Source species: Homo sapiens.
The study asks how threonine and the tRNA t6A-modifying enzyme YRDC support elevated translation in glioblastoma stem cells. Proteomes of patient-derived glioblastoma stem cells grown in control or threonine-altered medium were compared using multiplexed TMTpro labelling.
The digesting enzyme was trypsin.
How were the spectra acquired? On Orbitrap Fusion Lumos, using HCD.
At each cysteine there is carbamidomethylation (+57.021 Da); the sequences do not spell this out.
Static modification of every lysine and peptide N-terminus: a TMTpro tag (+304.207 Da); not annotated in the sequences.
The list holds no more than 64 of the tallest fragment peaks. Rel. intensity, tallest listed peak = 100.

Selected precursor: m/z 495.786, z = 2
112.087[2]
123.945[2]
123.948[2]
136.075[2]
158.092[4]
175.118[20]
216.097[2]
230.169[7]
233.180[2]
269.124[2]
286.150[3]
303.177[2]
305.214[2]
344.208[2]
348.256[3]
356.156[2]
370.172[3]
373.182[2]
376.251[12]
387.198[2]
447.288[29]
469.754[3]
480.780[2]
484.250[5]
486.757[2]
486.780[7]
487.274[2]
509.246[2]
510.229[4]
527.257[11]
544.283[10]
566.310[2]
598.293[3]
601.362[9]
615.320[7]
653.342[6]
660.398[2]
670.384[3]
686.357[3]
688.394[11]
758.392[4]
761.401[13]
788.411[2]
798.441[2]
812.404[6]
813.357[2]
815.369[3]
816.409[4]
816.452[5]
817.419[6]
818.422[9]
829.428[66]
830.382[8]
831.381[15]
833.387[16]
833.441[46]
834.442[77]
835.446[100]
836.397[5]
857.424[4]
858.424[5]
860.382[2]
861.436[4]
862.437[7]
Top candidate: AAPGSQR [0.98]
Mods: only the fixed ones
Formula: C35[13C]7H72N12[15N]2O13
Share of listed intensity explained: 25%
Bond coverage: 5 of 6
Observed mass: 989.557 Da
Stretches of unproven order: P3-G4
Annotated peaks:
447.288	b2
175.118	y1
376.251	b1
527.257	y5-NH3
688.394	b5
544.283	y5
601.362	b4
615.320	y6
486.780	prec-H2O(2+)
816.452	b6
158.092	y1-NH3
286.150	y2-NH3
670.384	b5-H2O
370.172	internal-PGSQ
598.293	y6-NH3
348.256	a1
487.274	prec-NH3(2+)
798.441	b6-H2O
373.182	y3-NH3
303.177	y2
305.214	whole tag
660.398	a5
112.087	immonium R-NH3